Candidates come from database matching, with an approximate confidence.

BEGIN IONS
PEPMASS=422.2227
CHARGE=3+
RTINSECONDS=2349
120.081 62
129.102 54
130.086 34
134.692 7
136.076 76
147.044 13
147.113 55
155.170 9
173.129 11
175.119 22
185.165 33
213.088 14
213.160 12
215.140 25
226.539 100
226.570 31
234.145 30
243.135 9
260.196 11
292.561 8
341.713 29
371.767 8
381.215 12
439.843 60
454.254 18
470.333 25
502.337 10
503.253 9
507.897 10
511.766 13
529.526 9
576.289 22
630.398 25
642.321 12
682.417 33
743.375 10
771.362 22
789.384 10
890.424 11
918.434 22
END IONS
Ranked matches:
- LEDARDALFSK (prob. 99%)
PTMs: none | Monoisotopic mass: 1263.6459 Da | Mass error: +0.3 ppm | Matched intensity: 37% | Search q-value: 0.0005 | Observed mass: 1263.646 Da | Residues the ladder does not order: A4-A7
Peaks accounted for: 120.08 is imm(F) | 129.10 is y1-H2O | 130.09 is y1-NH3 | 147.11 is y1 | 215.14 is a2 | 234.15 is y2 | 243.14 is b2 | 381.22 is y3 | 454.25 is y8²⁺ | 503.25 is y9-NH3²⁺ | 511.77 is y9²⁺ | 576.29 is y10²⁺ | 771.36 is b7

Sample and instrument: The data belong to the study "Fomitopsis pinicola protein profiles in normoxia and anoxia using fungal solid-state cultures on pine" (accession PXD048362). Sampled organism(s): Fomitopsis pinicola. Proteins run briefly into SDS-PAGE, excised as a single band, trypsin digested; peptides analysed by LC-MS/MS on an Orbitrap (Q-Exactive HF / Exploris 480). Digestion: trypsin. Mass spectrometer used: Orbitrap Exploris 480.